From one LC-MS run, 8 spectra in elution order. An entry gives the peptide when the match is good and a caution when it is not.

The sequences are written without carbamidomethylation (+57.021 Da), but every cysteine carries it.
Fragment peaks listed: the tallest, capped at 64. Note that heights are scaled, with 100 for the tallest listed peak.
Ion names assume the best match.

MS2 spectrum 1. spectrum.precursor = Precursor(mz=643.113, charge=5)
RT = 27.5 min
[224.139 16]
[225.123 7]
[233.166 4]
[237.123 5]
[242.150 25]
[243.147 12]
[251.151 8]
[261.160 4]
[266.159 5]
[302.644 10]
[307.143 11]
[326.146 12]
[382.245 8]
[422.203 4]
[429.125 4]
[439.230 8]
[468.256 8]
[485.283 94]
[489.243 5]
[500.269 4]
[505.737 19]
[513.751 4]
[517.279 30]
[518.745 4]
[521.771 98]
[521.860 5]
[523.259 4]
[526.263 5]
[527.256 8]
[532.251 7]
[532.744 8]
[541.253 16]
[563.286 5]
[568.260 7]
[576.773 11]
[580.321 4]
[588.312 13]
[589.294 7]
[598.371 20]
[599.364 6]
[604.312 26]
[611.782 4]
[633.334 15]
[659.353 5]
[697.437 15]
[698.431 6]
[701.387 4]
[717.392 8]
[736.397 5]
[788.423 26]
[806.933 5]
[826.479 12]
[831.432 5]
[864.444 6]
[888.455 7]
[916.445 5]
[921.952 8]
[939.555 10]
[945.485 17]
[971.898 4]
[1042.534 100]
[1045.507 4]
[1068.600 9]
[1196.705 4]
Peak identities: 243.147 y4++ | 266.159 b2+ | 468.256 y4-NH3+ | 485.283 y4+ | 500.269 int. KELE | 505.737 b10++ | 532.251 b11-H2O++ | 532.744 b11-NH3++ | 541.253 b11++ | 563.286 b5-NH3+ | 568.260 b12-NH3++ | 576.773 b12++ | 580.321 b5+ | 598.371 y5+ | 611.782 b13-NH3++ | 697.437 y6+ | 806.933 y14++ | 826.479 y7+ | 864.444 y15++ | 921.952 y16++ | 939.555 y8+ | 971.898 b19++ | 1068.600 y9+ | 1196.705 y10+
Rank 1: HKSQVNGSGDAASQDDESEAKELEVIPNVR with an M+2 precursor (almost certain, 98%)

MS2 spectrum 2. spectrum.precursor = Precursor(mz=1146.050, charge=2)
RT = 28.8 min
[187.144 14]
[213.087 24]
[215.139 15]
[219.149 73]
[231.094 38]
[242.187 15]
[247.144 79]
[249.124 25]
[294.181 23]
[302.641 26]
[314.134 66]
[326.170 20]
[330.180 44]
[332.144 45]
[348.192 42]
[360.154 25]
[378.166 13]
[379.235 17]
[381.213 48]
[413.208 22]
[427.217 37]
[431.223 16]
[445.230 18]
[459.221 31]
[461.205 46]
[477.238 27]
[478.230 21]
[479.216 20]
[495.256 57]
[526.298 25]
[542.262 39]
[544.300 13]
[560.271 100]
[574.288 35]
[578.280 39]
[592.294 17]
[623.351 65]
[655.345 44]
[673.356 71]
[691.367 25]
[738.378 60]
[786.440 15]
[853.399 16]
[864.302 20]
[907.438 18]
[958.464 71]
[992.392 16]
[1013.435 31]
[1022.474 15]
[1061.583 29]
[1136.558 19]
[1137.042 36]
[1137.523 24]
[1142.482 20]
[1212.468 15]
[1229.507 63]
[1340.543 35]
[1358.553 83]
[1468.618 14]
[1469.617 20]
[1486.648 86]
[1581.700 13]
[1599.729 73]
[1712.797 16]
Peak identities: 187.144 int. TI-CO | 215.139 int. TI | 219.149 a2+ | 242.187 int. IK | 247.144 b2+ | 249.124 int. FT | 294.181 y2+ | 314.134 int. TET-H2O | 330.180 b3-H2O+ | 332.144 int. TET | 348.192 b3+ | 360.154 int. FTE-H2O | 378.166 int. FTE | 381.213 y3+ | 445.230 int. TETI | 459.221 b4-H2O+ | 477.238 b4+ | 478.230 y4-NH3+ | 479.216 int. FTET | 495.256 y4+ | 560.271 b5-H2O+ | 578.280 b5+ | 623.351 y5+ | 673.356 b6-H2O+ | 691.367 b6+ | 738.378 y6+ | 786.440 b7-H2O+ | 853.399 y7+ | 907.438 y15++ | 1013.435 y8+ | 1022.474 y17++ | 1061.583 b9+ | 1137.042 precursor-NH3++ | 1142.482 y9+ | 1229.507 y10+ | 1340.543 y11-H2O+ | 1358.553 y11+ | 1469.617 y12-NH3+ | 1486.648 y12+ | 1599.729 y13+
Rank 1: VFTETIIKESECDDKNSFK with an M+1 precursor (almost certain, 99%)

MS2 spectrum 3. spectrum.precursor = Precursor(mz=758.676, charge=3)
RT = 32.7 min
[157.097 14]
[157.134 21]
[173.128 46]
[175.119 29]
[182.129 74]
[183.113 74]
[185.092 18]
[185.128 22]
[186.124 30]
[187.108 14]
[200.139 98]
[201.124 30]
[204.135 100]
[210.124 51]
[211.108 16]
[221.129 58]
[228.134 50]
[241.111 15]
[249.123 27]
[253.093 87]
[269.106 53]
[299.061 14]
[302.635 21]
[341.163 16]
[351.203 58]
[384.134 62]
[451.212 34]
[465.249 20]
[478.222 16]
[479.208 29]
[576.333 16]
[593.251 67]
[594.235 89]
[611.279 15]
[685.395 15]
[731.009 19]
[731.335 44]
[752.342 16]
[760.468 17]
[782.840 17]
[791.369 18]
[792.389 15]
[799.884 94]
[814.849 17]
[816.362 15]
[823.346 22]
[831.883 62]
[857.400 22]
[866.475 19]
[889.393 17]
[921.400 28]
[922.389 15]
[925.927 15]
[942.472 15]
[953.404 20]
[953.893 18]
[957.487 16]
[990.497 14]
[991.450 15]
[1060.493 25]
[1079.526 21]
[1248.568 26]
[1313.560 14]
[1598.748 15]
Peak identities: 186.124 y2-H2O+ | 187.108 y2-NH3+ | 200.139 a2+ | 204.135 y2+ | 210.124 b2-H2O+ | 211.108 b2-NH3+ | 228.134 b2+ | 241.111 int. MH-CO | 253.093 int. HD | 269.106 int. MH | 341.163 b3-H2O+ | 351.203 y3+ | 384.134 int. MHD | 465.249 y4+ | 478.222 b4-H2O+ | 479.208 b4-NH3+ | 593.251 b5-H2O+ | 594.235 b5-NH3+ | 611.279 y5-NH3+ | 752.342 precursor-H2O+++ | 799.884 y14-CH4SO++ | 814.849 b14-NH3++ | 831.883 y14++ | 857.400 y15-CH4SO++ | 889.393 y15++ | 953.404 b16-NH3++ | 1060.493 y9+
Rank 1: QVMHDPM[Oxidation]AMRPFMGYNFGK with an M+1 precursor (about even, 55%) or QVMHDPMAM[Oxidation]RPFMGYNFGK with an M+1 precursor (about even, 45%)
Too few site-determining ions to place the modification firmly.

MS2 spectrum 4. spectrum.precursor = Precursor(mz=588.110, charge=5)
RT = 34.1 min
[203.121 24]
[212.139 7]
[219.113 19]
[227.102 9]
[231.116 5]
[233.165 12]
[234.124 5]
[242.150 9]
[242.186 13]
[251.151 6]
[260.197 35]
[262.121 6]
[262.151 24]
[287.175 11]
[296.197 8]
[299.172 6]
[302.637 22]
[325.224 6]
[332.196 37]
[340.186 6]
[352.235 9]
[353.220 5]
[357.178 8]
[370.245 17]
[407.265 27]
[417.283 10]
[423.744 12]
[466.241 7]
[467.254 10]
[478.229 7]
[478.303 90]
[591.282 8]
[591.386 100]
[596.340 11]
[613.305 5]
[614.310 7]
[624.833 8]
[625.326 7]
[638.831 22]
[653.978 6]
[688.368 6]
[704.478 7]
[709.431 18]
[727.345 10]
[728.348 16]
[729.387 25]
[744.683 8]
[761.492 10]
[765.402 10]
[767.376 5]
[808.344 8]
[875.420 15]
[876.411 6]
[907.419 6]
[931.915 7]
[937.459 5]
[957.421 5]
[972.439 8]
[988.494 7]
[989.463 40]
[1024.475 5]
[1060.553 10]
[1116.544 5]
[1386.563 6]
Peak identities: 219.113 int. AF | 227.102 int. PE | 242.150 int. LQ | 242.186 b2+ | 251.151 int. IH | 260.197 y2+ | 296.197 y5++ | 332.196 int. IAF | 340.186 int. PEI | 352.235 b3-H2O+ | 353.220 b3-NH3+ | 370.245 b3+ | 407.265 y3+ | 423.744 b7++ | 478.303 y4+ | 591.386 y5+ | 596.340 b5+ | 625.326 y18+++ | 638.831 b11++ | 653.978 b18+++ | 688.368 b12++ | 709.431 b6+ | 744.683 b21+++ | 761.492 y7+
Rank 1: KLQPEIHSEDVVTSHDGSTNGLIAFIK with an M+1 precursor (highly likely, 95%)

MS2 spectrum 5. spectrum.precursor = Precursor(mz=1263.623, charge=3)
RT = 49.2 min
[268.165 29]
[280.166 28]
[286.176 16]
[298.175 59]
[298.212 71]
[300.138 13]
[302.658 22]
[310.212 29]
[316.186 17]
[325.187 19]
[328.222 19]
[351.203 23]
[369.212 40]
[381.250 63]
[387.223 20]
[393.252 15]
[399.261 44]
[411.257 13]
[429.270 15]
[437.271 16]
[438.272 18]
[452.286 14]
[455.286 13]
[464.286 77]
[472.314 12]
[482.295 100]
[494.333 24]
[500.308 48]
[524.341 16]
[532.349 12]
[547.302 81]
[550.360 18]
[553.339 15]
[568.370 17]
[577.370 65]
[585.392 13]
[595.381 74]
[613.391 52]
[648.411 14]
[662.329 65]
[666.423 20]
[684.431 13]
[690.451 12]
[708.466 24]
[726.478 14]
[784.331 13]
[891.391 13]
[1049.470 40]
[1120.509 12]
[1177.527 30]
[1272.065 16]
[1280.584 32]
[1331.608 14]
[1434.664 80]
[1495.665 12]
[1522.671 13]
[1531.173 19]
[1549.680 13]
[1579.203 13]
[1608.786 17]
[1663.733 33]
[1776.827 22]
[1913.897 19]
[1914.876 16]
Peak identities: 298.175 int. LTT-H2O | 298.212 b3+ | 300.138 int. PMA | 310.212 int. LLT-H2O | 316.186 int. LTT | 328.222 int. LLT | 381.250 b4-H2O+ | 399.261 b4+ | 429.270 int. LLTT | 472.314 a5+ | 482.295 b5-H2O+ | 500.308 b5+ | 547.302 y4+ | 595.381 b6-H2O+ | 613.391 b6+ | 662.329 y5+ | 708.466 b7-H2O+ | 726.478 b7+ | 891.391 y7+ | 1049.470 y9+ | 1120.509 y10+ | 1177.527 y11+ | 1272.065 y24-NH3++ | 1280.584 y24++ | 1434.664 y14+ | 1495.665 y28++ | 1522.671 y29-NH3++ | 1531.173 y29++ | 1549.680 y15+ | 1579.203 y30-NH3++ | 1663.733 y16+ | 1776.827 y17+ | 1913.897 y18+
Rank 1: ALLTTLLANTNTPMAFAEHLNDGLSGAGTNDDQLMR with an M+2 precursor (almost certain, 98%)

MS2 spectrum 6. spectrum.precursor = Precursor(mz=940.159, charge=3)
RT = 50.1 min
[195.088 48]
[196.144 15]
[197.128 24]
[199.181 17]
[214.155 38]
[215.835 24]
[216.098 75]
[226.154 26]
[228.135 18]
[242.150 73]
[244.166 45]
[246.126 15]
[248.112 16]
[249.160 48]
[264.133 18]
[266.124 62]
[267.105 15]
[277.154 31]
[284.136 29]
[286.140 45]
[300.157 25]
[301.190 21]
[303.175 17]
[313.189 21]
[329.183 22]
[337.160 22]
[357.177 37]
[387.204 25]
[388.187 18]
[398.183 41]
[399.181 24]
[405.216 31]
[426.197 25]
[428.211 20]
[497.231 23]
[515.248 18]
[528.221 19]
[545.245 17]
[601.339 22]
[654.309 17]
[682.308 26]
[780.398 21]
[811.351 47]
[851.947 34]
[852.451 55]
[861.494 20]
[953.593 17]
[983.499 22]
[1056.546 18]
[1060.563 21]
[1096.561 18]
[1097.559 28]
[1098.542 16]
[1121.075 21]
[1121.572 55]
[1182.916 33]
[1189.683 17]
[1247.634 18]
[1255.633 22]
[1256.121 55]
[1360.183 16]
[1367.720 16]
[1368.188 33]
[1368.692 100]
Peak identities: 195.088 b2+ | 248.112 b3-H2O+ | 266.124 b3+ | 337.160 b4+ | 1060.563 y9+ | 1367.720 y12+
Rank 1: GHAAPILYAAWAEVGHLSESELLNLR with an M+1 precursor (about even, 60%) or VPIKPQDEVDIQGAREVLEM[Oxidation]RSHR (less likely, 10%) or something unlisted (less likely, 30%)
Another sequence also explains some of the peaks.

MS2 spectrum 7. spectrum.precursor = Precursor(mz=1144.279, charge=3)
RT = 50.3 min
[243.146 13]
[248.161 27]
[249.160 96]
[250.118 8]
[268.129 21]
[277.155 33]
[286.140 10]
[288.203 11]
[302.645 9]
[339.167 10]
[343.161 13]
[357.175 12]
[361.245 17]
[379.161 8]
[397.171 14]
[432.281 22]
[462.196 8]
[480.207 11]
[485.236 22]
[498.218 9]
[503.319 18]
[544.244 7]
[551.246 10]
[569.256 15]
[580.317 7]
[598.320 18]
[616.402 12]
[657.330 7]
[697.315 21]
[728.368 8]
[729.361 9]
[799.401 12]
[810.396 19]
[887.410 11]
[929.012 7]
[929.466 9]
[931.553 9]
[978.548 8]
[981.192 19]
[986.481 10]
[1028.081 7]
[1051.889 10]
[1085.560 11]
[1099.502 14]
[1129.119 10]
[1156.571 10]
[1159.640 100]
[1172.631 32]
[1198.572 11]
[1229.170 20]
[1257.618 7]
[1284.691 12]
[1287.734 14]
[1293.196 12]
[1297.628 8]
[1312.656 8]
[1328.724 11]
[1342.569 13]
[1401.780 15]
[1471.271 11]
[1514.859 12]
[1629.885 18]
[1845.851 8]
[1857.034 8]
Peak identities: 243.146 int. NK | 248.161 y2+ | 249.160 a2+ | 268.129 int. PST-H2O | 277.155 b2+ | 286.140 int. PST | 343.161 int. NID | 357.175 int. PSTA | 361.245 y3+ | 397.171 int. PDPS | 432.281 y4+ | 485.236 int. PSTAQ | 498.218 int. PDPST | 503.319 y5+ | 544.244 int. PMSEV | 569.256 int. PDPSTA | 580.317 y11++ | 598.320 int. PSTAQL | 616.402 y6+ | 657.330 int. PMSEVL | 929.012 y17++ | 931.553 y9+ | 978.548 y18++ | 1028.081 y19++ | 1051.889 y30+++ | 1129.119 y21++ | 1159.640 y11+ | 1172.631 y22++ | 1229.170 y23++ | 1284.691 y24-NH3++ | 1287.734 y12+ | 1293.196 y24++ | 1328.724 y25++ | 1401.780 y13+ | 1471.271 y28++ | 1514.859 y14+ | 1629.885 y15+ | 1857.034 y17+
Rank 1: YLPDPSTAQLSSDVVNIDLNKPMSEVLAALTK with an M+1 precursor (highly likely, 90%)

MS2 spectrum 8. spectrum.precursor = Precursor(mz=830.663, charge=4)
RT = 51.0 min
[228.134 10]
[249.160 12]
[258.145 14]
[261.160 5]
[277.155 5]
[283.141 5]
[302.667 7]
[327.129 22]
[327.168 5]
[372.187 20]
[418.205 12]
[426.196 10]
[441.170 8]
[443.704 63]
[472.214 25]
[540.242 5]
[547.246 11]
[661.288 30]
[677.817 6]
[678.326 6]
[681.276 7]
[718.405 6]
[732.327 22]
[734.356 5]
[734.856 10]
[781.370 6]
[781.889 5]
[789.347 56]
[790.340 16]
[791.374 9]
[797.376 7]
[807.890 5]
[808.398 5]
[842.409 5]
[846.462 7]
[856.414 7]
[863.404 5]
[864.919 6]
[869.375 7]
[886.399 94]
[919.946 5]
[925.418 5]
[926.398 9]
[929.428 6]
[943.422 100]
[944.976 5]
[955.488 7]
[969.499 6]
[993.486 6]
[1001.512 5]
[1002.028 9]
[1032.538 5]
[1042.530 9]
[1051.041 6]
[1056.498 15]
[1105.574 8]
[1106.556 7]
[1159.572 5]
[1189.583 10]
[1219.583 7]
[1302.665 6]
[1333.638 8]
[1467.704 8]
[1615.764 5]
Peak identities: 228.134 int. IN | 249.160 int. IY-CO | 258.145 b3+ | 261.160 int. LF | 277.155 int. IY | 283.141 int. GPGA | 327.129 int. PND | 372.187 b4+ | 418.205 y3+ | 426.196 int. PNDV | 441.170 int. NPND | 443.704 y8++ | 472.214 y9++ | 547.246 y4+ | 661.288 y5+ | 681.276 b7-NH3+ | 732.327 y6+ | 789.347 y7+ | 797.376 b8+ | 808.398 y29++++ | 863.404 b16++ | 869.375 y8-NH3+ | 886.399 y8+ | 919.946 b17++ | 925.418 y9-H2O+ | 926.398 y9-NH3+ | 943.422 y9+ | 993.486 b18++ | 1056.498 y10+
Rank 1: SGINPNDVSFVDTLHELFIYIGPGANENER with an M+2 precursor (almost certain, 99%)

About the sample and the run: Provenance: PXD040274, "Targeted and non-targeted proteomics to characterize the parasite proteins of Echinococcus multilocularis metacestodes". The sample was prepared from Echinococcus multilocularis. The study characterises the proteome of in vitro grown Echinococcus multilocularis metacestodes, comparing vesicle tissue, vesicle fluid and conditioned culture medium, plus vesicle fluid from infected mice, and uses targeted proteomics to follow uptake of HA-tagged antigen B subunits. Protein digestion was performed with trypsin. Frag. method: HCD.